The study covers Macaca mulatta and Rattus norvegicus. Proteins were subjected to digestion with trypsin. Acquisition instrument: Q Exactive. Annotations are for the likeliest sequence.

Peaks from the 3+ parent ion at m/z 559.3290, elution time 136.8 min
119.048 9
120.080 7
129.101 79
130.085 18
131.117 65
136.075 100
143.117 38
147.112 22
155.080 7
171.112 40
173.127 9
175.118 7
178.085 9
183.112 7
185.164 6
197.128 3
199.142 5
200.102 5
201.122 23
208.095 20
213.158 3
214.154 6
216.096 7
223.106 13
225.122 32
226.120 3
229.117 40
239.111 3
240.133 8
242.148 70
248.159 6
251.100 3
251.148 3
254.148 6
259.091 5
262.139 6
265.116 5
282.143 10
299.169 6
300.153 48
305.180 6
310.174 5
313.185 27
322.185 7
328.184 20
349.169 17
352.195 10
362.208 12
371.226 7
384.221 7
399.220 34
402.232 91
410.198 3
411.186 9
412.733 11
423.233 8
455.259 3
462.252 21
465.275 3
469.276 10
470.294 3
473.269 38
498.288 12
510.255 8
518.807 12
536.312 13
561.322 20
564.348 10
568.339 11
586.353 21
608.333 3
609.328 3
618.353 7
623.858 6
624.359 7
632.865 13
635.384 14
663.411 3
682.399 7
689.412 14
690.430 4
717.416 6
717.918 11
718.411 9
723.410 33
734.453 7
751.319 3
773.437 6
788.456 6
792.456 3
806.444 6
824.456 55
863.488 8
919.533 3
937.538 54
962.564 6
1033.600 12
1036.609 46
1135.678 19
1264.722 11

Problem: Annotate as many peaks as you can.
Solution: y1 = 147.112 | y2 = 248.159 | y3 = 305.180 | y4 = 402.232 | y5 = 473.269 | y6 = 586.353 | y7 = 723.410 | y7++ = 362.208 | y8 = 824.456 | y8++ = 412.733 | y9 = 937.538 | y9++ = 469.276 | y10 = 1036.609 | y10++ = 518.807 | y11 = 1135.678 | y11++ = 568.339 | y12 = 1264.722 | y12++ = 632.865 | y13++ = 682.399 | y14++ = 717.918 | b2 = 242.148 | b3 = 313.185 | y1-H2O = 129.101 | y1-NH3 = 130.085 | y4-H2O = 384.221 | y5-H2O = 455.259 | y8-H2O = 806.444 | y9-H2O = 919.533 | y12-H2O++ = 623.858 | y15-NH3++ = 773.437 | b2-NH3 = 225.122 | a2 = 214.154 | internal-AV-CO = 143.117 | internal-PG = 155.080 | internal-AV = 171.112 | internal-VI-CO = 185.164 | internal-VV = 199.142 | internal-QA = 200.102 | internal-VE-CO = 201.122 | internal-VI = 213.158 | internal-VE = 229.117 | internal-TH = 239.111 | internal-HL = 251.148 | internal-AVE-H2O = 282.143 | internal-QAV = 299.169 | internal-AVE = 300.153 | internal-VEV-H2O = 310.174 | internal-HLA = 322.185 | internal-VEV = 328.184 | internal-ITH = 352.195 | internal-AVEV = 399.220 | internal-THLA = 423.233 | y12-H2O++ isotope = 624.359

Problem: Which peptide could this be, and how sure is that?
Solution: LQAVEVVITHLAPGTK
Posterior probability: 99%

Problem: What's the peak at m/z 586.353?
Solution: m/z 586.353 is identified as y6, representing the last 6 residues (LAPGTK), charge 1+.

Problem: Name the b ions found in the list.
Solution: b2 and b3.